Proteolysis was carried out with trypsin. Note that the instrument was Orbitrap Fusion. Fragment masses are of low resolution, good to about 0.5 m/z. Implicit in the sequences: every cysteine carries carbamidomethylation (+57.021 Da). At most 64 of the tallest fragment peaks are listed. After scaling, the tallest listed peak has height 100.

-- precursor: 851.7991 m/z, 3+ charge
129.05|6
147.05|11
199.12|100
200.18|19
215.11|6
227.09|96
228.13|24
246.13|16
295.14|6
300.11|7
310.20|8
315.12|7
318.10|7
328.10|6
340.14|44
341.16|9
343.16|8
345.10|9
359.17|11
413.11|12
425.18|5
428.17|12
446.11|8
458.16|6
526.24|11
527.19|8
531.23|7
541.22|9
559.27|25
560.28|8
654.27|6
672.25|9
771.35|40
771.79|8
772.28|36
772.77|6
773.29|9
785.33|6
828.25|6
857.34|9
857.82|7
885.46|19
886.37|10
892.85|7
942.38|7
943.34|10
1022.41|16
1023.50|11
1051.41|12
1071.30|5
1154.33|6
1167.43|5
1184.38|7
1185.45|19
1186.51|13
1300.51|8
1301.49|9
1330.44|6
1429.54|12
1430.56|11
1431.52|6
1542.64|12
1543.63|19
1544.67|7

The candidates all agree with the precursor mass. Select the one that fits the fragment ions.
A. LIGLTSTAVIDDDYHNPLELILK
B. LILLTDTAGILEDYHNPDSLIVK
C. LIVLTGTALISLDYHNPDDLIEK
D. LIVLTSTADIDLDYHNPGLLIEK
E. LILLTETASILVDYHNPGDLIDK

Result: B, LILLTDTAGILEDYHNPDSLIVK. Matched b and y fragment ions: 3 for A, 20 for B, 5 for C, 4 for D and 6 for E.

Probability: 0.99
Peaks accounted for:
- 147.05: y1
- 246.13: y2
- 359.17: y3
- 559.27: y5
- 771.35: y7
- 885.46: y8
- 1022.41: y9
- 1185.45: y10
- 1300.51: y11
- 1429.54: y12
- 1542.64: y13
- 771.79: y13(2+)
- 828.25: y14(2+)
- 857.34: y15(2+)
- 892.85: y16(2+)
- 943.34: y17(2+)
- 1051.41: y19(2+)
- 227.09: b2
- 340.14: b3
- 129.05: y1-18
- 541.22: y5-18
- 1167.43: y10-18
- 199.12: a2
- 425.18: a4
- 526.24: a5
- 560.28: y5+i
- 886.37: y8+i
- 1023.50: y9+i
- 1186.51: y10+i
- 1430.56: y12+i